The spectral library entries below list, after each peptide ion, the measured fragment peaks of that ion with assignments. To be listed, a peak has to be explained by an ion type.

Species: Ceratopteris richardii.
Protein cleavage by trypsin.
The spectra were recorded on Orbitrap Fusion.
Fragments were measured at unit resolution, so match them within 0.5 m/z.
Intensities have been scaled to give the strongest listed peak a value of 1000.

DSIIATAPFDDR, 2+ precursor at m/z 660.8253
mz:298.04 ab:172 = b3-H2O
mz:429.12 ab:196 = b4
mz:482.09 ab:116 = b5-H2O
mz:500.13 ab:235 = b5
mz:551.87 ab:444 = y4
mz:583.16 ab:174 = b6-H2O
mz:601.16 ab:125 = b6
mz:649.15 ab:1000 = y5
mz:650.09 ab:346 = y5 13C
mz:651.43 ab:788 = parent-H2O++
mz:672.13 ab:353 = b7
mz:720.15 ab:323 = y6
mz:721.24 ab:120 = y6 13C
mz:821.11 ab:415 = y7
mz:822.04 ab:177 = y7 13C
mz:892.20 ab:435 = y8
mz:1005.19 ab:229 = y9
mz:1006.30 ab:86 = y9 13C
Estimated confidence: 0.99

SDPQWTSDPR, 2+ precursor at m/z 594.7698
mz:272.12 ab:422 = y2 or a3
mz:428.14 ab:72 = b4
mz:474.23 ab:44 = y4
mz:493.85 ab:1000 = y8++
mz:575.13 ab:138 = y5
mz:585.53 ab:232 = parent-H2O++
mz:614.24 ab:123 = b5
mz:715.23 ab:284 = b6
mz:716.31 ab:118 = b6 13C
mz:761.35 ab:142 = y6
mz:762.30 ab:39 = y6 13C
mz:802.42 ab:55 = b7
mz:917.35 ab:324 = b8
mz:918.20 ab:119 = b8 13C
Estimated confidence: 0.99

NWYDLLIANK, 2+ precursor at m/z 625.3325
mz:261.17 ab:152 = y2
mz:300.98 ab:157 = b2
mz:332.39 ab:234 = y3
mz:445.22 ab:511 = y4
mz:464.12 ab:208 = b3
mz:579.22 ab:446 = b4
mz:616.03 ab:1000 = parent-H2O++
mz:901.49 ab:160 = b7-NH3
mz:918.40 ab:138 = b7
mz:949.40 ab:706 = y8
Estimated confidence: 0.99